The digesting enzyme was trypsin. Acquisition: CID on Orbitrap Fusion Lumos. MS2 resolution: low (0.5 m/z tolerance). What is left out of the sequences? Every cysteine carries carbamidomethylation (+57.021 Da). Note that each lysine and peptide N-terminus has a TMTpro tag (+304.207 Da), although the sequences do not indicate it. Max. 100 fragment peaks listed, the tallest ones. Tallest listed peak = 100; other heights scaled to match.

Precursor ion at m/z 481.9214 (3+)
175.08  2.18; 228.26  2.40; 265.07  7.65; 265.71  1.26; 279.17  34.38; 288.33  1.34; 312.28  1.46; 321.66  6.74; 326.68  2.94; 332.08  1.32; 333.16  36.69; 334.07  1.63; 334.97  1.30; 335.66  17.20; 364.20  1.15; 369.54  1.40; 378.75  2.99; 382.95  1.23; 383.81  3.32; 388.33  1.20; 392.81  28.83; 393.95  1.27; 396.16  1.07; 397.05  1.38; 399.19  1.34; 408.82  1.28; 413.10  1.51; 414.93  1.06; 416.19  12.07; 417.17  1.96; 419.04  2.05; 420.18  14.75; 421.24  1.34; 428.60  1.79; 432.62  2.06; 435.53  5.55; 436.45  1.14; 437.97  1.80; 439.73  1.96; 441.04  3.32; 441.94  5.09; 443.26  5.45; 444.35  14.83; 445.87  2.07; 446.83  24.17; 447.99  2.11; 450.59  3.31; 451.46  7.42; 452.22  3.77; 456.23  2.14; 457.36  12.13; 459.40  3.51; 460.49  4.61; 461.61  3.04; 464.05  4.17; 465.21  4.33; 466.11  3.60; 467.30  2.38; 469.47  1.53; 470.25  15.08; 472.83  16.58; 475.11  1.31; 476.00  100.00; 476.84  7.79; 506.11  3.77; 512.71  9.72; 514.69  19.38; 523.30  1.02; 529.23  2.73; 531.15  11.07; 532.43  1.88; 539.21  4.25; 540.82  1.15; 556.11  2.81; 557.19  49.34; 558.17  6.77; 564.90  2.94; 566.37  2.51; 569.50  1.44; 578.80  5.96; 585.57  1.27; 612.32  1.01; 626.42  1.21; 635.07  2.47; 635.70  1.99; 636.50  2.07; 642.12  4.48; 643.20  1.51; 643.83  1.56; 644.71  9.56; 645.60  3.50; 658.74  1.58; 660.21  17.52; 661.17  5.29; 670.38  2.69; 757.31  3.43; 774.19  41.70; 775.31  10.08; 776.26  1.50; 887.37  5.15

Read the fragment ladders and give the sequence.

For the precursor at m/z 481.9214 in charge state 3+, the neutral mass is 1442.742 Da.

y series (read from the C-terminus; start 19.018, water plus a proton):
y1 175.08: +156.06 = R
y3 416.19: +241.11 = tentatively L/I + Q, order unknown
y4 531.15: +114.96 = D
y5 660.21: +129.06 = E
y6 774.19: +113.98 = N
y7 887.37: +113.18 = L/I
Delta mass, final y ion to intact peptide (MH+): 556.38 = tentatively D + H, after taking off the terminal +304.21, order unknown

Series: b; read from: N-terminus; start: a proton (1.007):
b1 420.18: +419.17 = D with the terminal +304.21
b2 557.19: +137.01 = H
b3 670.38: +113.19 = L/I

Reading, N- to C-terminus: DHLNED(241.11 Da)R (unresolved stretches are given as masses). L = Leu or Ile.

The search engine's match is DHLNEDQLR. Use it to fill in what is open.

241.11 Da is QL, whose residues add up to 241.143.
The peptide's calculated mass is 1442.744 Da.

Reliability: 0.99
Annotation: y1 at 175.08; b2++ at 279.17; b3++ at 335.66; b4++ at 392.81; y3 at 416.19; y3 13C at 417.17; b1 at 420.18; b1 13C at 421.24; y7++ at 444.35; b5++ at 457.36; prec-H2O+++ at 476.00; y8++ at 512.71; b6++ at 514.69; a2 at 529.23; y4 at 531.15; b2-H2O at 539.21; b2 at 557.19; b2 13C at 558.17; b7++ at 578.80; y5 at 660.21; y5 13C at 661.17; b3 at 670.38; y6 at 774.19; y6 13C at 775.31; y7 at 887.37